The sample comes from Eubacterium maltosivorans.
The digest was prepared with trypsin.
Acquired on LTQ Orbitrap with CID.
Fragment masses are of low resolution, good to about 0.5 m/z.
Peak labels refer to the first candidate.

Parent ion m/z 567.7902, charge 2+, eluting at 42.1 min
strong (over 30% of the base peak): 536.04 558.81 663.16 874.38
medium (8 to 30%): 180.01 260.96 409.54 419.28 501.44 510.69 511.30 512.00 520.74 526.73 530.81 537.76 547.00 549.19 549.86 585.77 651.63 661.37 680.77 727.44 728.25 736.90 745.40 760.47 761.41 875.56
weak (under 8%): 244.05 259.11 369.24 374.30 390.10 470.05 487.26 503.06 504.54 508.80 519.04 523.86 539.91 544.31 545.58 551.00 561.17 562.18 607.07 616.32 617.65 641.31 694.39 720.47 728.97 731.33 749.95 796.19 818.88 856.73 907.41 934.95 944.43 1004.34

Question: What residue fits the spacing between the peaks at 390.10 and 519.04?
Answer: The interval measures 128.94 and matches glutamate (E), residue mass 129.04.

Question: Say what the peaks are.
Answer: y3 374.30; y4 487.26; y5 616.32; y6 745.40; y7 874.38; y8²⁺ 511.30; b2 260.96; b3 390.10; b4 519.04; y6-H2O 727.44; y8-NH3 1004.34; parent-H2O²⁺ 558.81; y7 13C 875.56

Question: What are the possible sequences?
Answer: LM[Oxidation]EEELNIK [99%]

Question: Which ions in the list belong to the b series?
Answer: b2, b3 and b4.

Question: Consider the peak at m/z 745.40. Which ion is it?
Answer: The ion y6 accounts for m/z 745.40: the last 6 residues (EELNIK), charge 1+.